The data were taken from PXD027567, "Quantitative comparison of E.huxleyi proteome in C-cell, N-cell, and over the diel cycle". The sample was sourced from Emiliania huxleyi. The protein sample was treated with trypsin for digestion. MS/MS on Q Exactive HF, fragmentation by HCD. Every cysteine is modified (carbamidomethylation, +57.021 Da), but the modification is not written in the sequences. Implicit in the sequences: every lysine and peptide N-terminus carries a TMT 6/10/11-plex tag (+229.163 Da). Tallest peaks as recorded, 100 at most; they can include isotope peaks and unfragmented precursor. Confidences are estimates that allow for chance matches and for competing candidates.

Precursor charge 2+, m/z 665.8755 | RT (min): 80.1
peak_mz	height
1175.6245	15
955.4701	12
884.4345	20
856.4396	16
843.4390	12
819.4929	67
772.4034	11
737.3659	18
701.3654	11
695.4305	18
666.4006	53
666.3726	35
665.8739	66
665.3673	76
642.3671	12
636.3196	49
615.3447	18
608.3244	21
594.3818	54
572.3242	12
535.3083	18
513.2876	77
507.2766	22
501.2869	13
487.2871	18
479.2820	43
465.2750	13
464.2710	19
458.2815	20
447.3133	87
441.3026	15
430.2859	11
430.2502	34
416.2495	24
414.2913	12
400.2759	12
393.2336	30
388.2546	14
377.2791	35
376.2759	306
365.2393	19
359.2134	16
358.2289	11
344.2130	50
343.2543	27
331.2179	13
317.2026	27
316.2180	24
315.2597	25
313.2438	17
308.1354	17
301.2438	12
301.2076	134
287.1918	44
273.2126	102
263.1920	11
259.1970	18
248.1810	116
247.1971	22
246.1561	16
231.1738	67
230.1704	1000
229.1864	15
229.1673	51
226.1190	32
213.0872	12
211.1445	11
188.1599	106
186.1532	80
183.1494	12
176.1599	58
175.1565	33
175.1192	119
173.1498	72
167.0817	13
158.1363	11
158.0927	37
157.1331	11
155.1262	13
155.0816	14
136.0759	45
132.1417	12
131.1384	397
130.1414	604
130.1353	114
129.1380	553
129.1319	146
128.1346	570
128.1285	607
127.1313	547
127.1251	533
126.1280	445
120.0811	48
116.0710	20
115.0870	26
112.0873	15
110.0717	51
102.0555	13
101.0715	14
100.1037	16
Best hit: GGYETFAK
Chance of being right: 99%
PTMs: only the fixed ones
Error: +2.3 ppm
Share of listed intensity explained: 77%
Bonds covered: 7 of 7
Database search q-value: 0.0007
Neutral mass: 1329.736 Da
Order taken from the database: none
Explained peaks: 102.0555 E immonium, 120.0811 F immonium, 126.1280 tag reporter, 127.1251 tag reporter, 127.1313 tag reporter, 128.1285 tag reporter, 128.1346 tag reporter, 129.1319 tag reporter, 129.1380 tag reporter, 130.1353 tag reporter, 130.1414 tag reporter, 131.1384 tag reporter, 132.1417 tag reporter isotope, 136.0759 Y immonium, 230.1704 whole tag, 231.1738 whole tag isotope, 259.1970 a1, 287.1918 b1, 316.2180 a2, 344.2130 b2, 376.2759 y1, 377.2791 y1 isotope, 430.2859 y2-NH3, 447.3133 y2, 479.2820 a3, 507.2766 b3, 594.3818 y3, 608.3244 a4, 636.3196 b4, 665.8739 parent++, 666.3726 parent++ isotope, 695.4305 y4, 737.3659 b5, 856.4396 a6, 884.4345 b6, 955.4701 b7